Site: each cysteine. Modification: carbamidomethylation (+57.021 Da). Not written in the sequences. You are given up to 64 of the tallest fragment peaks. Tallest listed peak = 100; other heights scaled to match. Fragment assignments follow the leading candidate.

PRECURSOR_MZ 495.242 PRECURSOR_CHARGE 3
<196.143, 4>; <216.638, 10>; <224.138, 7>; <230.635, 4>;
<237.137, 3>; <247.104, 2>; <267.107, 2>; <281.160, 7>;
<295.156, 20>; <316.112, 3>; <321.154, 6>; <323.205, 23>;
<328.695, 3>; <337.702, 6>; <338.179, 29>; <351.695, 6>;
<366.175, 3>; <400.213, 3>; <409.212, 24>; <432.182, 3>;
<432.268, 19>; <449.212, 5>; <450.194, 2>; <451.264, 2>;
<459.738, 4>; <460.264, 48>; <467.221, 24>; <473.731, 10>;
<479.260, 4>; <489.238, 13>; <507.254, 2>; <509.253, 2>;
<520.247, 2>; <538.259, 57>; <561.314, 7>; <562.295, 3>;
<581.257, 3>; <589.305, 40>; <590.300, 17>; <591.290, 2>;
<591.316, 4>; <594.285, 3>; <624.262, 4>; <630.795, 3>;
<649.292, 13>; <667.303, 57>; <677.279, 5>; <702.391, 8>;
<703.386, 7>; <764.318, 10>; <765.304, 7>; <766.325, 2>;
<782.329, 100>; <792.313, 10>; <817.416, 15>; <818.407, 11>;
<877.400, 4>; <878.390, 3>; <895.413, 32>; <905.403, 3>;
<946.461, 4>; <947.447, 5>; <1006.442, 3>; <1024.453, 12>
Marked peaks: none made
Best hit: unidentified

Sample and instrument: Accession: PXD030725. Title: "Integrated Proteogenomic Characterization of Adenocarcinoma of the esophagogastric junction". Source species: Homo sapiens. Sample details: material: esophagogastric junction tissue. Digestion of the proteins employed trypsin. Which instrument? autoflex.